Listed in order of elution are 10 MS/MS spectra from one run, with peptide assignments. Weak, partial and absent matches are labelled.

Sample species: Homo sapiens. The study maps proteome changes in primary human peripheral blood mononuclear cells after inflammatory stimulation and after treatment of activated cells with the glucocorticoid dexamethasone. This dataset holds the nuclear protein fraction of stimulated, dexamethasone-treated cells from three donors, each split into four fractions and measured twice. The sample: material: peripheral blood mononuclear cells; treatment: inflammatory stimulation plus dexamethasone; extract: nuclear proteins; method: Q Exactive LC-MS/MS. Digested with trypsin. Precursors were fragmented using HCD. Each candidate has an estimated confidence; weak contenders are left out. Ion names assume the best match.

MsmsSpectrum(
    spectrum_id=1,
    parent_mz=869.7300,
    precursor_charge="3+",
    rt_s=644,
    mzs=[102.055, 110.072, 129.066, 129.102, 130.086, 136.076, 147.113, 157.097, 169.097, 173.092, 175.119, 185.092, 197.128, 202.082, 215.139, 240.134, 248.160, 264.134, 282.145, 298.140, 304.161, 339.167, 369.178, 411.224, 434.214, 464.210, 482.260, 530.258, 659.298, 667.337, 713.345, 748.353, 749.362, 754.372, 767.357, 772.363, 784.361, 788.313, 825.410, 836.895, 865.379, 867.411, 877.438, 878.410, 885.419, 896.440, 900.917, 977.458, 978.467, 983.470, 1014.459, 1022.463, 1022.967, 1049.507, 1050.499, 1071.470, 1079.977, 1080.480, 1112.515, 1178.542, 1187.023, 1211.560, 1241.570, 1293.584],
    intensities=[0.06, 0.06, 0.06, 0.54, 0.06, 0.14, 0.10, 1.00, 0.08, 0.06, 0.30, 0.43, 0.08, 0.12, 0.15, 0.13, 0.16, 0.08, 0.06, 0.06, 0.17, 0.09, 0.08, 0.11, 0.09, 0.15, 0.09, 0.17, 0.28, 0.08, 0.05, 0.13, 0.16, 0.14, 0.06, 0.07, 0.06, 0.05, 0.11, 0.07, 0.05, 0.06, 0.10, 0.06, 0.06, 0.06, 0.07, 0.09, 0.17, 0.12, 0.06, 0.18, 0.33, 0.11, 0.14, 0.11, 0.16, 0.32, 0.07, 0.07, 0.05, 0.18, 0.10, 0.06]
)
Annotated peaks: y1 at 147.113 | y2 at 248.160 | y3 at 411.224 | y4 at 482.260 | y7 at 667.337 | y8 at 754.372 | y9 at 825.410 | y10 at 896.440 | y11 at 983.470 | y12 at 1112.515 | y13 at 1241.570 | y15²⁺ at 749.362 | y25²⁺ at 1211.560 | b2 at 185.092 | b3 at 282.145 | b4 at 369.178 | y1-H2O at 129.102 | y1-NH3 at 130.086 | y16-NH3²⁺ at 784.361 | b3-H2O at 264.134 | a2 at 157.097 | int(SGG) at 202.082 | Imm-E at 102.055 | Imm-Y at 136.076
Proposed sequence: SPPSTGSTYGSSQKEESAASGGAAYTK as its M+1 isotope - 0.65; else SPPSTGSTYGSSQ[Deamidated]KEESAASGGAAYTK - 0.25
The 1 Da shift has two readings: isotope or deamidation.
From protein: Thyroid hormone receptor-associated protein 3 (THRAP3, Q9Y2W1)

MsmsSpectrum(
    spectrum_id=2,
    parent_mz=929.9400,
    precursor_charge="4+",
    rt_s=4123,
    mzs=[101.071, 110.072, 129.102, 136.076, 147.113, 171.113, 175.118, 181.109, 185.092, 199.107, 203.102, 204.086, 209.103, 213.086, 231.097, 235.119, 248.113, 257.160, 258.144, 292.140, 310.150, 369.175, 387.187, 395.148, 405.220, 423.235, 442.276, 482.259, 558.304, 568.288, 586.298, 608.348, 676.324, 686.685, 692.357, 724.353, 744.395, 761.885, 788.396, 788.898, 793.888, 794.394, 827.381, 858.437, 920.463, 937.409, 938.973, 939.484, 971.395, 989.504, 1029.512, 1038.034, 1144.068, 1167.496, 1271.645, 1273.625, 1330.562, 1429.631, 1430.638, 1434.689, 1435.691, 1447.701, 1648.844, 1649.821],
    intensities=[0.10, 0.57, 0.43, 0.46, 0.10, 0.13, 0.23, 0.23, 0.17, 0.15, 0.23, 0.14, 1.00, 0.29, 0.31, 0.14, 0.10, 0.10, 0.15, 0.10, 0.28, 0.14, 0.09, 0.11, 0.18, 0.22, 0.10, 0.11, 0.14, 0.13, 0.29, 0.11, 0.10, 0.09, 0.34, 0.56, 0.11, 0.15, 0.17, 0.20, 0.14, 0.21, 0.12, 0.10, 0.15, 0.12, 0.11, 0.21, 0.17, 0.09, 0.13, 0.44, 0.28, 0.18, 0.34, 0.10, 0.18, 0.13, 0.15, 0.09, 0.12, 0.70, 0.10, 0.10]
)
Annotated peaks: y1 at 175.118 | y4 at 442.276 | y7 at 744.395 | y8 at 858.437 | y14 at 1447.701 | y14²⁺ at 724.353 | y15²⁺ at 788.396 | y18²⁺ at 938.973 | y19²⁺ at 989.504 | y20²⁺ at 1038.034 | y20³⁺ at 692.357 | y22²⁺ at 1144.068 | b2 at 231.097 | b9 at 971.395 | b11 at 1167.496 | b12 at 1330.562 | b13 at 1429.631 | y20-NH3²⁺ at 1029.512 | b2-H2O at 213.086 | a2 at 203.102 | int(GI) at 171.113 | int(SP) at 185.092 | int(PT) at 199.107 | int(PH) at 235.119 | int(PTST) at 387.187 | int(PHC[Carbamidomethyl]) at 395.148 | Imm-H at 110.072 | Imm-Y at 136.076 | y15²⁺ isotope at 788.898 | b13 isotope at 1430.638
Proposed sequence: TETSASPHC[Carbamidomethyl]PVYVPDPTSTIKPGPNSHNSNTPGIR as its M+1 isotope - 0.90
Theoretical neutral mass: 3714.7696 Da | From protein: Tyrosine-protein kinase HCK (HCK, P08631) | Order not shown by the fragments: T1-E2, T3-C9, P10-V11, P14-D15, S18-I20, P22-H27, S29-T31, P32-I34

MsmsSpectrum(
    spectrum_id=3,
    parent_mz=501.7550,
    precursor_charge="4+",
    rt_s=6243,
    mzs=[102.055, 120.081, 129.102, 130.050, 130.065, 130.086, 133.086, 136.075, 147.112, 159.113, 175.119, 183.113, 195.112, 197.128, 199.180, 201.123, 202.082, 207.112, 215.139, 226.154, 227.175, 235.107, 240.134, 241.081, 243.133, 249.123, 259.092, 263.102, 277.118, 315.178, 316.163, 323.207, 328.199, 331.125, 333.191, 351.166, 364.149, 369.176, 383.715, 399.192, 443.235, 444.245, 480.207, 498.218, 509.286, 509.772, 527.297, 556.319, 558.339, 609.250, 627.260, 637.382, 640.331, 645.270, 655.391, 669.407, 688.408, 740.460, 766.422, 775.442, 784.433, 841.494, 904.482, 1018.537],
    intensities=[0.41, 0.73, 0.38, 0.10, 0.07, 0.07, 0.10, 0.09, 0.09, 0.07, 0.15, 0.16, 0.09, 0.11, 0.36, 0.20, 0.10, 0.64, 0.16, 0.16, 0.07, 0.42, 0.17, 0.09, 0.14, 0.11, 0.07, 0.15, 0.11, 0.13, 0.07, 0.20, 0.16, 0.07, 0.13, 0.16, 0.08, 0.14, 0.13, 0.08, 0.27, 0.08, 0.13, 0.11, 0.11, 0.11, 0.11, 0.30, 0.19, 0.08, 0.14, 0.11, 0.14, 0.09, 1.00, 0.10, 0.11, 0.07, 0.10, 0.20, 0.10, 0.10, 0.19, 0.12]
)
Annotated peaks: y1 at 147.112 | y2 at 333.191 | y4 at 558.339 | y5 at 655.391 | y5²⁺ at 328.199 | y6 at 784.433 | y8 at 1018.537 | y8²⁺ at 509.772 | b5 at 645.270 | y1-H2O at 129.102 | y1-NH3 at 130.086 | y2-NH3 at 316.163 | y6-H2O at 766.422 | y6-H2O²⁺ at 383.715 | b2-H2O at 240.134 | b3-H2O at 369.176 | b4-H2O at 498.218 | b5-H2O at 627.260 | a1 at 102.055 | int(PPK) at 323.207 | int(SFE) at 364.149 | int(PPKW) at 509.286 | Imm-F at 120.081
Proposed sequence: EKEEELEVSFEPPKWK - 0.90
Theoretical neutral mass: 2002.9888 Da | Precursor mass error: +1.1 ppm | From protein: 2'-5'-oligoadenylate synthase 2 (OAS2, P29728) | Order not shown by the fragments: E1-E5, L6-V8, S9-F10, P13-K14

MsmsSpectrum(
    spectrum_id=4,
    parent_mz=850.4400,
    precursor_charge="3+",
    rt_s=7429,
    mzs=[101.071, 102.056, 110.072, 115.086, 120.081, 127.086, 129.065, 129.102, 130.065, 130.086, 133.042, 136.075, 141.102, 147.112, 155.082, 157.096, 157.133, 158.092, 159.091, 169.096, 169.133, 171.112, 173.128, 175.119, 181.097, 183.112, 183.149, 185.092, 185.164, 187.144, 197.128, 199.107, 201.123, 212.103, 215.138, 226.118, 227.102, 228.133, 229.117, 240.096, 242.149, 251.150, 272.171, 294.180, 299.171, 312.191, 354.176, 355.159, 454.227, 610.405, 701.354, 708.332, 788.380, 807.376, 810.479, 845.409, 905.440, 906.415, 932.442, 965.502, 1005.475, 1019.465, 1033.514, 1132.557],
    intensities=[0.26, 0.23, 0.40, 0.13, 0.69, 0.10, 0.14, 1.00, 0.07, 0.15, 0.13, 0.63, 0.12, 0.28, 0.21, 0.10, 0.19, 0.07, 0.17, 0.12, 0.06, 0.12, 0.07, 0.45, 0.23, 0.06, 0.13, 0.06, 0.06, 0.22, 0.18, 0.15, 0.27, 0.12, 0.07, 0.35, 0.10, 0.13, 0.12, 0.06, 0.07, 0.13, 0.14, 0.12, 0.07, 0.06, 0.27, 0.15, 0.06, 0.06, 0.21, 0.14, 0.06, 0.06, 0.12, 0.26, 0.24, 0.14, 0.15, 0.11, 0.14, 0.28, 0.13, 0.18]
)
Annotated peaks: y1 at 175.119 | y7 at 701.354 | y8 at 788.380 | y9 at 845.409 | y10 at 932.442 | y11 at 1019.465 | y12 at 1132.557 | b2 at 129.065 | y1-NH3 at 158.092 | a2 at 101.071 | Imm-E at 102.056
Proposed sequence: GAAPTLVPQQPEQVLSSGSPAASEAR as its M+1 isotope - 0.90
Theoretical neutral mass: 2547.2929 Da | From protein: Pro-interleukin-16 (IL16, Q14005) | Order not shown by the fragments: G1-A2, A3-V14, P20-A25

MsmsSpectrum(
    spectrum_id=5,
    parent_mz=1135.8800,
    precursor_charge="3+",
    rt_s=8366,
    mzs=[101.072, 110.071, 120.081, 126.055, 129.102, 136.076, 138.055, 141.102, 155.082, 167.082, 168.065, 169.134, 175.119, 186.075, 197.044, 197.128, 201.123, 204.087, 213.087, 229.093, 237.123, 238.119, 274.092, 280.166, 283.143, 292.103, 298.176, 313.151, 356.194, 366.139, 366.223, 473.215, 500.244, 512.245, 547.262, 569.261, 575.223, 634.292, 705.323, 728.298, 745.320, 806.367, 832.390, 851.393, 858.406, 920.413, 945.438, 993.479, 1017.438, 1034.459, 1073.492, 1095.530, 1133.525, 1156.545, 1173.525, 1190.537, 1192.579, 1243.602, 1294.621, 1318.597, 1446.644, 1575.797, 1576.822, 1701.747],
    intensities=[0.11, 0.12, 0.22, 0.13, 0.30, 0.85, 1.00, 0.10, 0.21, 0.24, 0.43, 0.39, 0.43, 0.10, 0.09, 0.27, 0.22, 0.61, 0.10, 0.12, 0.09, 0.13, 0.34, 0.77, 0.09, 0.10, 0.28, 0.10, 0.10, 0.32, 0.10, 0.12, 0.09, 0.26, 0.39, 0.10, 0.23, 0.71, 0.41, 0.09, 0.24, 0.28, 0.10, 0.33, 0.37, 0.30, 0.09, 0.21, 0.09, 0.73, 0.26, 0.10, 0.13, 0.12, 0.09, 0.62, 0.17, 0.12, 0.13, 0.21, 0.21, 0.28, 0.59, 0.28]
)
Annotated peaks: y1 at 175.119 | y5 at 547.262 | y6 at 634.292 | y7 at 705.323 | y8 at 806.367 | y9 at 920.413 | y10 at 1034.459 | y11 at 1133.525 | y12 at 1190.537 | y13 at 1318.597 | y15 at 1446.644 | y18 at 1701.747 | y18²⁺ at 851.393 | b14 at 1243.602 | y4-NH3 at 473.215 | y10-NH3 at 1017.438 | y12-NH3 at 1173.525 | int(PVT-H2O) at 280.166 | int(PVT) at 298.176 | int(SGAP) at 313.151 | int(PSAGAQ) at 512.245 | Imm-Q at 101.072 | Imm-F at 120.081 | Imm-Y at 136.076
Proposed sequence: GIPGFGNTGNISGAPVTYPSAGAQGVNNTASGNNSR as its M+1 isotope - 0.90
Theoretical neutral mass: 3403.6141 Da | From protein: ATP-dependent RNA helicase DDX42 (DDX42, Q86XP3) | Order not shown by the fragments: G1-A14, P15-Y18, P19-A21, G22-A23, G32-S35

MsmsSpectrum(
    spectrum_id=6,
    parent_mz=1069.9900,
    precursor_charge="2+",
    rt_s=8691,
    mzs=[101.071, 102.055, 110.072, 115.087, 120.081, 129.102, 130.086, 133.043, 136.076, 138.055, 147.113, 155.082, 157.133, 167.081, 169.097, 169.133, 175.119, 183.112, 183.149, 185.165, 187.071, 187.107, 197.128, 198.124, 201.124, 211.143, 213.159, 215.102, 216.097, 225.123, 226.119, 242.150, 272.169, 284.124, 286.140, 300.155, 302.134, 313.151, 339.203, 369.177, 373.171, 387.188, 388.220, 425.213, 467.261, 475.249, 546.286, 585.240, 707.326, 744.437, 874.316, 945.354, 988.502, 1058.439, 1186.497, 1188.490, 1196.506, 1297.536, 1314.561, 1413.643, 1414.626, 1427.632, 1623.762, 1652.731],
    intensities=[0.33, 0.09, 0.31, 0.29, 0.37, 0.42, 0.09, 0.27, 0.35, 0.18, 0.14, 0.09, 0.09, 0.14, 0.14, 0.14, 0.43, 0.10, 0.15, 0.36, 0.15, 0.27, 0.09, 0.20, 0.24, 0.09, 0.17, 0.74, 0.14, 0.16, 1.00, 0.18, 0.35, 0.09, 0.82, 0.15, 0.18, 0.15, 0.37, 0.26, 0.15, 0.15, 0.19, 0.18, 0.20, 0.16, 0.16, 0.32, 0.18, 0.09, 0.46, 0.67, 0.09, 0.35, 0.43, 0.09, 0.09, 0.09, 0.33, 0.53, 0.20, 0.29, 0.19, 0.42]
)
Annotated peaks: y1 at 175.119 | y3 at 425.213 | y4 at 585.240 | y6 at 874.316 | y7 at 945.354 | y8 at 1058.439 | y9 at 1186.497 | y10 at 1314.561 | y11 at 1427.632 | b2 at 215.102 | b3 at 286.140 | y10-NH3 at 1297.536 | a2 at 187.107 | int(DAL) at 300.155 | int(SPQ) at 313.151 | int(PQL) at 339.203 | int(DALS) at 387.188 | int(PQLQ) at 467.261 | Imm-Q at 101.071 | Imm-E at 102.055 | Imm-C(cam) at 133.043 | Imm-Y at 136.076
Proposed sequence: VDALSPQLQQLAC[Carbamidomethyl]EC[Carbamidomethyl]YSR as its M+1 isotope - 0.80; else VDALSPQ[Deamidated]LQQLAC[Carbamidomethyl]EC[Carbamidomethyl]YSR - 0.05
The 1 Da shift has two readings: isotope or deamidation.
From protein: Proline-, glutamic acid- and leucine-rich protein 1 (PELP1, Q8IZL8)

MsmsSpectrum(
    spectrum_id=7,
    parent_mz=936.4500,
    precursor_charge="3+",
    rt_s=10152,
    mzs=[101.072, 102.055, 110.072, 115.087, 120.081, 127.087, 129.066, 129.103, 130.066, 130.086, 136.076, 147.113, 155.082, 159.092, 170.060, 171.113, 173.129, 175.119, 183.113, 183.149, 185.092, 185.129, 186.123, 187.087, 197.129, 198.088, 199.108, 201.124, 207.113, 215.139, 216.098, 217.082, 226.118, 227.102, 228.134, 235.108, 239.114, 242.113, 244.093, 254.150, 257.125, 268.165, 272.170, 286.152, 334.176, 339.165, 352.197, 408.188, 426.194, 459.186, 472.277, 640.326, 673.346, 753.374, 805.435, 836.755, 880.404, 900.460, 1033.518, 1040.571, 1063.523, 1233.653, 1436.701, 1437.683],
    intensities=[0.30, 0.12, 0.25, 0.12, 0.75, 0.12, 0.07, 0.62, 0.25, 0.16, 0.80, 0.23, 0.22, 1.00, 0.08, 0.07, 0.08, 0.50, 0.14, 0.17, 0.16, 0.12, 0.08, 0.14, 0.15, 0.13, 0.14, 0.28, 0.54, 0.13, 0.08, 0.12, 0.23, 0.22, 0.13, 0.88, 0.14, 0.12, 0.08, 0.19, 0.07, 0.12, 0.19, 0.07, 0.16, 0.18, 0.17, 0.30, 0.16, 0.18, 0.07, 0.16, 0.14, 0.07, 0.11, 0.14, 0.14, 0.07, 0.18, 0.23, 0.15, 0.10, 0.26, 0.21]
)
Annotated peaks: y1 at 147.113 | y5 at 673.346 | y11 at 1436.701 | b2 at 235.108 | b3 at 334.176 | y1-H2O at 129.103 | y1-NH3 at 130.086 | a2 at 207.113 | Imm-Q at 101.072 | Imm-E at 102.055 | Imm-H at 110.072 | Imm-F at 120.081 | Imm-Y at 136.076 | Imm-W at 159.092
Proposed sequence: YAVWFGGSMLASTPEFYQVC[Carbamidomethyl]HTKK - 0.90
Theoretical neutral mass: 2806.3247 Da | Precursor mass error: +1.2 ppm | From protein: Actin-related protein 3 (ACTR3, P61158) | Order not shown by the fragments: Y1-A2, W4-T13, P14-V19, C20-K23

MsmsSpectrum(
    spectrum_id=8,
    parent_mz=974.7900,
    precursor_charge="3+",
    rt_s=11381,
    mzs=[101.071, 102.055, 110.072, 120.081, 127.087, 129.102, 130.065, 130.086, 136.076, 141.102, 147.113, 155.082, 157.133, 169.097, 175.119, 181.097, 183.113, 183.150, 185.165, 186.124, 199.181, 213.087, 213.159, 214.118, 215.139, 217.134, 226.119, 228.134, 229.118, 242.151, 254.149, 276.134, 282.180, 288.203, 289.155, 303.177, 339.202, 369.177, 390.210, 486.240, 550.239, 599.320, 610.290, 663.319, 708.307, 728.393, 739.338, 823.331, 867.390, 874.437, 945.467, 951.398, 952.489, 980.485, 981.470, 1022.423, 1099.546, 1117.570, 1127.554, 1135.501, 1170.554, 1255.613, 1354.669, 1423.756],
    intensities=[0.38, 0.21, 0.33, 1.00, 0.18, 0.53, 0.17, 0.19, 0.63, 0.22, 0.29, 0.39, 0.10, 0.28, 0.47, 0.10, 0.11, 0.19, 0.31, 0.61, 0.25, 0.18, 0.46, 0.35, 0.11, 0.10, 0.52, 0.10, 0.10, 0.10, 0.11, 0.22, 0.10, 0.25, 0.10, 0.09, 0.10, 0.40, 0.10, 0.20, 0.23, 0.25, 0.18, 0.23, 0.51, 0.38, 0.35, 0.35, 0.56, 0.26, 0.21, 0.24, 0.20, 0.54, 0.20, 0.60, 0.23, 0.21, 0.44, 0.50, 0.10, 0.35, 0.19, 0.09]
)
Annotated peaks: y1 at 175.119 | y2 at 303.177 | y3 at 390.210 | y4 at 550.239 | y6 at 708.307 | y7 at 823.331 | y8 at 951.398 | y9 at 1022.423 | y10 at 1135.501 | b5-H2O at 610.290 | b6-H2O at 739.338 | b7-H2O at 867.390 | b8-H2O at 980.485 | b8-NH3 at 981.470 | b9-H2O at 1127.554 | b10-H2O at 1255.613 | b11-H2O at 1354.669 | b19-NH3²⁺ at 1099.546 | a1 at 102.055 | int(QV) at 228.134 | int(VE) at 229.118 | int(QL) at 242.151 | int(FQ) at 276.134 | Imm-Q at 101.071 | Imm-F at 120.081
Proposed sequence: Q[Deamidated]DQRVEQLFQVMNGILAQDSAC[Carbamidomethyl]SQR - 0.45; else QDQRVEQLFQVMN[Deamidated]GILAQDSAC[Carbamidomethyl]SQR - 0.25; else QDQRVEQ[Deamidated]LFQVMNGILAQDSAC[Carbamidomethyl]SQR - 0.05
Too few site-determining ions to place the modification firmly.

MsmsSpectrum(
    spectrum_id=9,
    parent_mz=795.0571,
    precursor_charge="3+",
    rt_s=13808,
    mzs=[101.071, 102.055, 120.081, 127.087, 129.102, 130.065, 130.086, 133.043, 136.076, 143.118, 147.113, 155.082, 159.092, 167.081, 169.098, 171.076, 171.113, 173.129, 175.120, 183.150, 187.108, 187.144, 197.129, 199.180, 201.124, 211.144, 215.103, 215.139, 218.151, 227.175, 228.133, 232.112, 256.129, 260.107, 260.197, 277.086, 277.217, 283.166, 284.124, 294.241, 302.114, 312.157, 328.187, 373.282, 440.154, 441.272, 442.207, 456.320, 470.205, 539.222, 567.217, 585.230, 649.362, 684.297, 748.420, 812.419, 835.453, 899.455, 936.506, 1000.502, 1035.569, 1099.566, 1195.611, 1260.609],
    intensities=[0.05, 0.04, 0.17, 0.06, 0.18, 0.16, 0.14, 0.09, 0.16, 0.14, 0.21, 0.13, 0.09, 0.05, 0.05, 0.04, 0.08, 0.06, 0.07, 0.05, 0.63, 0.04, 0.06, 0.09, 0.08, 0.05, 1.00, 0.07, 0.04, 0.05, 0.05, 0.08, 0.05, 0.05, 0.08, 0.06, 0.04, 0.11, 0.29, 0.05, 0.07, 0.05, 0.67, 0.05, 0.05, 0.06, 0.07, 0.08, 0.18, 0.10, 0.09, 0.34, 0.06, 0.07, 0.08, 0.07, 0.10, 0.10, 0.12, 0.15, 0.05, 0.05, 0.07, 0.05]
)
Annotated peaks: y1 at 147.113 | y2 at 260.197 | y3 at 373.282 | y3²⁺ at 187.144 | y5 at 649.362 | y6 at 812.419 | y7 at 899.455 | y8 at 1000.502 | y9 at 1099.566 | b2 at 215.103 | b3 at 328.187 | b4 at 441.272 | y1-H2O at 129.102 | y1-NH3 at 130.086 | y4-CH4SO at 456.320 | y6-CH4SO at 748.420 | y7-CH4SO at 835.453 | y8-CH4SO at 936.506 | y9-CH4SO at 1035.569 | y10-CH4SO at 1195.611 | a2 at 187.108 | int(PG-CO) at 127.087 | int(PG) at 155.082 | int(VT-CO) at 173.129 | int(LP-CO) at 183.150 | int(LL-CO) at 199.180 | int(VT) at 201.124 | int(LP) at 211.144 | int(LL) at 227.175 | int(VC[Carbamidomethyl]-CO) at 232.112 | int(VC[Carbamidomethyl]) at 260.107 | int(EM[Oxidation]) at 277.086 | int(PGE) at 284.124 | int(WD) at 302.114 | int(PGEW) at 470.205 | int(PGEWD) at 585.230 | int(PGEWDV) at 684.297 | Imm-E at 102.055 | Imm-C(cam) at 133.043 | Imm-Y at 136.076 | Imm-W at 159.092
Proposed sequence: DVLLPGEWDVC[Carbamidomethyl]VTSYEM[Oxidation]LIK - 0.99
Theoretical neutral mass: 2382.1487 Da | Precursor mass error: +0.3 ppm | From protein: SWI/SNF-related matrix-associated actin-dependent regulator of chromatin subfamily A member 5 (SMARCA5, O60264) | Order not shown by the fragments: D1-V2, P5-C11, E16-M17

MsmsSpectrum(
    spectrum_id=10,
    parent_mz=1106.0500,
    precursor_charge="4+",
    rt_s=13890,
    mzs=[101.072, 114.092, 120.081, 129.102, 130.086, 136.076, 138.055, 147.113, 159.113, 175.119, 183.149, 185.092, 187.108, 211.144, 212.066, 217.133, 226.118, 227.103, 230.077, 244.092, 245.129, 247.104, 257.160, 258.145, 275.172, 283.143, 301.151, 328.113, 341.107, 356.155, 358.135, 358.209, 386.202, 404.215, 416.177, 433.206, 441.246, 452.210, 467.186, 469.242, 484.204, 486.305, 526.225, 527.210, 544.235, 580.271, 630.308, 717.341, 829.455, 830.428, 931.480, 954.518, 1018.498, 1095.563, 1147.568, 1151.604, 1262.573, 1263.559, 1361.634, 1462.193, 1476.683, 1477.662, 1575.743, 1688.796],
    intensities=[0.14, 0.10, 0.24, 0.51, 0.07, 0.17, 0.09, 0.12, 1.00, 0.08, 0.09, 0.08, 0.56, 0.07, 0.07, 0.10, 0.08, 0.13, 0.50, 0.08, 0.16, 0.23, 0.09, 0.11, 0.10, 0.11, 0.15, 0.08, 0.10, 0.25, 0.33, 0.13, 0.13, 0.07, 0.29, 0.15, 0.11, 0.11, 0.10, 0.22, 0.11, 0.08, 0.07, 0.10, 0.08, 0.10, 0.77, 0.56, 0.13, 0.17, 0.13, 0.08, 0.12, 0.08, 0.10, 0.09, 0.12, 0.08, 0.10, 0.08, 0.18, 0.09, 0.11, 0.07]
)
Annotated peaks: y1 at 147.113 | y2 at 275.172 | y3 at 404.215 | y5 at 630.308 | y6 at 717.341 | y7 at 830.428 | y8 at 931.480 | y9 at 1018.498 | y10 at 1147.568 | y11 at 1262.573 | y12 at 1361.634 | y13 at 1476.683 | y14 at 1575.743 | y15 at 1688.796 | y25²⁺ at 1462.193 | b2 at 187.108 | b3 at 301.151 | b4 at 416.177 | b5 at 544.235 | y1-H2O at 129.102 | y1-NH3 at 130.086 | y2-H2O at 257.160 | y2-NH3 at 258.145 | y3-H2O at 386.202 | b3-H2O at 283.143 | b5-H2O at 526.225 | b5-NH3 at 527.210 | a2 at 159.113 | int(LP-CO) at 183.149 | int(PS) at 185.092 | int(LP) at 211.144 | int(PF-CO) at 217.133 | int(QP) at 226.118 | int(PE) at 227.103 | int(ND) at 230.077 | int(DQ) at 244.092 | int(PF) at 245.129 | int(PDD) at 328.113 | int(PSGN) at 356.155 | int(NDQ) at 358.135 | int(LPF) at 358.209 | int(PSGNL) at 469.242 | int(PEEQ) at 484.204 | int(PFLK) at 486.305 | Imm-Q at 101.072 | Imm-F at 120.081 | Imm-Y at 136.076
Proposed sequence: SVNDQPSGNLPFLKPDDIQYFDKLLVDVDESTLSPEEQK as its M+1 isotope - 0.85
Theoretical neutral mass: 4419.1646 Da | From protein: Splicing factor 3B subunit 1 (SF3B1, O75533) | Order not shown by the fragments: S1-V2, P6-K14, P15-L24, P35-E36